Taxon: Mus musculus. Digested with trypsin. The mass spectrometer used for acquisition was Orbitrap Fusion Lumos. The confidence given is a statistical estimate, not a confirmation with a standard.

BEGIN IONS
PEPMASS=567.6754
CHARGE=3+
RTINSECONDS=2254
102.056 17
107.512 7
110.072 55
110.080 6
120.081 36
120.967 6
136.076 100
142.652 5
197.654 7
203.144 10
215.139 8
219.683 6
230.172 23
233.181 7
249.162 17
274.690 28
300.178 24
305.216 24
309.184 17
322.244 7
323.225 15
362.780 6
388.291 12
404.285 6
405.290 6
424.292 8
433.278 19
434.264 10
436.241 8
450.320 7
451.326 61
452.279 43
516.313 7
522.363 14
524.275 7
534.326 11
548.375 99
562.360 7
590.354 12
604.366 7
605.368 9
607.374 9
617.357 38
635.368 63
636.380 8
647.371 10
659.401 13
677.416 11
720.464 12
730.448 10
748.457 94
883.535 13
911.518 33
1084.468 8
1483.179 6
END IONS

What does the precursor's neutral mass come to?
Neutral mass = 3 × (m/z − 1.00728) = 1700.004 Da.

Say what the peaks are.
[(451.326, "y1+ +K[TMTpro]"), (548.375, "y2+ +P"), (274.690, "y2++"), (677.416, "y3+ +E"), (433.278, "b1+ +[TMTpro]-Q"), (534.326, "b2+ +T"), (635.368, "b3+ +T"), (748.457, "b4+ +L"), (911.518, "b5+ +Y"), (659.401, "y3-H2O+"), (516.313, "b2-H2O+"), (617.357, "b3-H2O+"), (730.448, "b4-H2O+"), (607.374, "a3+"), (720.464, "a4+"), (215.139, "internal TL"), (102.056, "imm(E)"), (136.076, "imm(Y)"), (305.216, "intact tag")]

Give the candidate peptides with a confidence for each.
{"[TMTpro]-QTTLYLEPK[TMTpro]": 0.99}

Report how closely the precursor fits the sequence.
The m/z should be 567.6741 in theory, so the error is +2.2 ppm.